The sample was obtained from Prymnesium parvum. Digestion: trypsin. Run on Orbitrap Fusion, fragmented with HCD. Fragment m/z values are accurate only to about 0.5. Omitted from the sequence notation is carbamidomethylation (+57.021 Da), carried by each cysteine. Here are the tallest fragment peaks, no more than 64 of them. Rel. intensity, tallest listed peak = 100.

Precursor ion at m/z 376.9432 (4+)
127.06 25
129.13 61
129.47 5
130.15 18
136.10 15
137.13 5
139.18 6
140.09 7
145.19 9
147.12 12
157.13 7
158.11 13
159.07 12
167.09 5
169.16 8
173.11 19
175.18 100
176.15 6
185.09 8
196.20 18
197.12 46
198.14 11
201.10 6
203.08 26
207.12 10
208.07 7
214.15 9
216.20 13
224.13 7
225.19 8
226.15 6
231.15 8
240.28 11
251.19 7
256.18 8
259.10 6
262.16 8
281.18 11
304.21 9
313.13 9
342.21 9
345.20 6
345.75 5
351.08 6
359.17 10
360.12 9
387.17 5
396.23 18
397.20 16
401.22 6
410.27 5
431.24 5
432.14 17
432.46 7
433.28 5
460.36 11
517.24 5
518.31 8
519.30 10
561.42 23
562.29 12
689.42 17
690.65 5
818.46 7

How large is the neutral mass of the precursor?
1503.744 Da, found by subtracting 1.00728 from the m/z and multiplying the difference by 4.

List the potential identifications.
1. QIGDATTEKEKER (99%)

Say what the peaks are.
y1-18 157.13; y1-17 158.11; y1 175.18; a2 214.15; b2-18 224.13; b2-17 225.19; b3-18 or y4^2+ 281.18; y2 304.21; b4-18 396.23; y3 432.14; y7^2+ 460.36; y4 561.42; y5 689.42; y6 818.46

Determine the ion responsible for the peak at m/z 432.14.
Ion: y3. m/z: 432.14. Corresponds to the last 3 residues (KER), charge 1+.